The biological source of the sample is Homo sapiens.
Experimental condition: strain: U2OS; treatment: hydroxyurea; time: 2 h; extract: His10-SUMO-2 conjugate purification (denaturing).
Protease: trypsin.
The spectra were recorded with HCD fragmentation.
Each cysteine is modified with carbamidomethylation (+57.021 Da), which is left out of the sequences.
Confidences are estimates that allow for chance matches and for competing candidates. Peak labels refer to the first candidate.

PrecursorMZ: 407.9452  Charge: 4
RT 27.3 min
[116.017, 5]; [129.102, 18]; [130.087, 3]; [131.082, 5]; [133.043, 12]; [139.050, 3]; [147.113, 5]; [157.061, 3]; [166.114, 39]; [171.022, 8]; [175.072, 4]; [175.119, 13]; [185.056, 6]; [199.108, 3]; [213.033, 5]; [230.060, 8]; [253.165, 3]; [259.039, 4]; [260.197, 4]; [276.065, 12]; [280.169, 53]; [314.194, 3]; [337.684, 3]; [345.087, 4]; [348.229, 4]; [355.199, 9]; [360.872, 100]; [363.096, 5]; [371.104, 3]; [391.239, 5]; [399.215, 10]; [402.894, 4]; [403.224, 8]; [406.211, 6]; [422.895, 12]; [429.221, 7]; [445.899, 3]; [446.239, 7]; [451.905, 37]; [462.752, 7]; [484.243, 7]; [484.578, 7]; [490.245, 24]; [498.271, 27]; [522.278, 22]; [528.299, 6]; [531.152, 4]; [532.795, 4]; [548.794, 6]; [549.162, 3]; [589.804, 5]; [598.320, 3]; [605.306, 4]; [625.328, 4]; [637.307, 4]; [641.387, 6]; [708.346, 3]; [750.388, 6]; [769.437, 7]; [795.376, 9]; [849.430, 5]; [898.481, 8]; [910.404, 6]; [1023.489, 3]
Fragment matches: 175.119 y1; 166.114 y2²⁺; 280.169 y4²⁺; 337.684 y5²⁺; 406.211 y6²⁺; 360.872 y8³⁺; 598.320 y9²⁺; 399.215 y9³⁺; 422.895 y10³⁺; 451.905 y11³⁺; 490.245 y12³⁺; 276.065 b2; 363.096 b3; 549.162 b5; 314.194 y2-NH3; 429.221 y3-NH3; 589.804 y9-NH3²⁺; 625.328 y10-NH3²⁺; 345.087 b3-H2O; 531.152 b5-H2O; 133.043 a1; 522.278 internal DLRH
Assignment: CDSADLRHDIDRR
Conf.: firm
Modified residues: only the fixed ones
Molecular formula: C63H105N25O24S
Precursor mass error: +2.0 ppm
Share of listed intensity explained: 60%
Bonds covered: 10 of 12
Taxon: Homo sapiens
Order taken from the database: L6-R7, I10-D11